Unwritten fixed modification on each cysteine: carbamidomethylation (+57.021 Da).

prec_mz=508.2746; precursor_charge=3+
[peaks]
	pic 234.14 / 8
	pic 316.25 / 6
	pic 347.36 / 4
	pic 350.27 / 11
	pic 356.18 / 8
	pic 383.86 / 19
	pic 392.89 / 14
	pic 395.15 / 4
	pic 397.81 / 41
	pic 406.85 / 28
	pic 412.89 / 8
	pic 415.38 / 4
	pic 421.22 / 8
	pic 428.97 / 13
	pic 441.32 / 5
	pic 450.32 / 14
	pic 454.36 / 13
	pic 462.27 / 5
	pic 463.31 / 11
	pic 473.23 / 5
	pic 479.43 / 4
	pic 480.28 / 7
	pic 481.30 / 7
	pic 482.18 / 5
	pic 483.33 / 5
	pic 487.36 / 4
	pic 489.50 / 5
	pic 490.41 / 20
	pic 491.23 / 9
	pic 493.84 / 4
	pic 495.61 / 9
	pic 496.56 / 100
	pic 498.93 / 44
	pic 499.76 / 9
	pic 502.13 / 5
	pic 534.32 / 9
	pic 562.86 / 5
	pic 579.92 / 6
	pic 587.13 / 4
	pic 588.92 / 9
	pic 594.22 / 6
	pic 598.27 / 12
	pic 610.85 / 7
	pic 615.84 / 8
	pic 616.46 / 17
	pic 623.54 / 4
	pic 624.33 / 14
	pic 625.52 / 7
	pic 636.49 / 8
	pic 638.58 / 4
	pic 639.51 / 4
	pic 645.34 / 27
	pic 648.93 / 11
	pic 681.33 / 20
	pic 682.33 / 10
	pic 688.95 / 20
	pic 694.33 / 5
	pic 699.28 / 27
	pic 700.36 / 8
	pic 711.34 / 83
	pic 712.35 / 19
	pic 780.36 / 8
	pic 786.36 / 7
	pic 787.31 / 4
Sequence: KGSPLDTLSNYLSK
How sure: possible
Also possible: KGSPIDTLSNYLSK - possible
Assignments under the best match: 234.14 = y2; 350.27 = b7++; 397.81 = b8-H2O++; 406.85 = b8++; 412.89 = y7++; 450.32 = b9++; 463.31 = y8++; 588.92 = b11++; 598.27 = b6; 624.33 = y5; 645.34 = b12++; 681.33 = b7-H2O; 682.33 = b7-H2O isotope; 688.95 = b13++ or y13-H2O++; 699.28 = b7; 700.36 = b7 isotope; 711.34 = y6; 712.35 = y6 isotope

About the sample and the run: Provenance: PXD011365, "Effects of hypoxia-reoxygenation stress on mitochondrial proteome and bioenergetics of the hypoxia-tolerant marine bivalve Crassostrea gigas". The sample is from Magallana gigas. Experimental condition: material: gill mitochondria; extract: phosphoprotein-enriched mitochondrial proteins. The sample was digested using trypsin. Fragment tolerance: 0.5 m/z.